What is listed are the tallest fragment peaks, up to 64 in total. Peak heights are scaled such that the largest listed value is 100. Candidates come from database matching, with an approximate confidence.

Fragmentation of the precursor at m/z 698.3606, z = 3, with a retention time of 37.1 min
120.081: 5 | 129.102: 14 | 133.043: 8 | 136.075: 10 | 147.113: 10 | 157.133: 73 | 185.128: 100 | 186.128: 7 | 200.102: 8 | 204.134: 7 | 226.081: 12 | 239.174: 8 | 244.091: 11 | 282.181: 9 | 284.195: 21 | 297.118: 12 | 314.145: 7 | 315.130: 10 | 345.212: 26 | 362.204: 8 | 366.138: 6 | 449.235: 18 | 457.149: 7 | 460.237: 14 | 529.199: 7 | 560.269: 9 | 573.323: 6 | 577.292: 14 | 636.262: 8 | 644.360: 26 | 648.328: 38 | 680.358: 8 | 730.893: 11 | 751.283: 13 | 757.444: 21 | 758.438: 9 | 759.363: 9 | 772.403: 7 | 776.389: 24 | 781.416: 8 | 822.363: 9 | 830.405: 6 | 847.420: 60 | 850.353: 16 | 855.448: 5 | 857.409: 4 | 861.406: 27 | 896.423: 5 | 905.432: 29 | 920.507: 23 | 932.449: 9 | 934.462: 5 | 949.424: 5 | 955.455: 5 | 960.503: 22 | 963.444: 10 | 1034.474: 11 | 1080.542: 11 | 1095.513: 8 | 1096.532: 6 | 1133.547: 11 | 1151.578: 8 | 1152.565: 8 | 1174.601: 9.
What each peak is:
  129.102 y1-H2O
  147.113 y1
  157.133 a2
  185.128 b2
  200.102 int AQ
  204.134 y2
  284.195 b3
  362.204 y4
  449.235 y5
  460.237 b9++
  560.269 y6-NH3
  577.292 y6
  636.262 int PC[Trioxidation]TTGK
  648.328 y7
  680.358 y14++
  730.893 y15++
  759.363 y8-NH3
  772.403 y16-H2O++
  776.389 y8
  781.416 y16++
  830.405 y9-NH3
  847.420 y9
  896.423 y18-H2O++
  905.432 y18++
  960.503 y10
  1034.474 b10
  1133.547 b11
  1174.601 y12
Ranked matches: {"AIVPC[Trioxidation]TTGKDVIAQAQSGTGK": 0.85, "something unlisted": 0.15}
Share of listed intensity explained: 60% | Cleavages seen: 16 of 20 | Taxon: Caenorhabditis elegans | Neutral mass: 2092.060 Da

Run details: The analysed material came from Caenorhabditis elegans. Recorded for this sample: material: embryos; treatment: heat stress (26 °C); extract: GFP-Trap immunoprecipitation. Protease for the digest: trypsin. Run on Orbitrap Exploris 480, fragmented with HCD.